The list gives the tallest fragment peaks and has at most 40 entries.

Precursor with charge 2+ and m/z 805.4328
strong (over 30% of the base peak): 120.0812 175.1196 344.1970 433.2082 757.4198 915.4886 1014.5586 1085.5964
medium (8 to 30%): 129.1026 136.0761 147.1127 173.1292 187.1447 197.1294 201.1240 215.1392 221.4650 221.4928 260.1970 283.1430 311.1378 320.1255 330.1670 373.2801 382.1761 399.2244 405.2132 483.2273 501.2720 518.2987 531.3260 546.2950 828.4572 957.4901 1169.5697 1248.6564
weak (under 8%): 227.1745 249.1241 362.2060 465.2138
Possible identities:
1. LTFYAVSAPEKLDR	very high, 99%
Mods: none; Precursor mass error: -0.1 ppm; Explained intensity: 62%; Cleavages seen: 9 of 13
What each peak is: y8 at 915.4886; imm. F at 120.0812; y9 at 1014.5586; y10 at 1085.5964; y6 at 757.4198; b3-H2O at 344.1970; y1 at 175.1196; y7 at 828.4572; y11 at 1248.6564; b2-H2O at 197.1294; imm. Y at 136.0761; internal-FY-CO at 283.1430; b2 at 215.1392; internal-FYA at 382.1761; internal-FY at 311.1378; a2 at 187.1447; y4 at 531.3260; internal-TFYA at 483.2273; b3 at 362.2060; internal-TF at 249.1241

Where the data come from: Sample species: Homo sapiens. Sample details: material: kidney tissue; method: LC-MS/MS, Q Exactive HF. Proteins were subjected to digestion with trypsin. The experiment used HCD for fragmentation.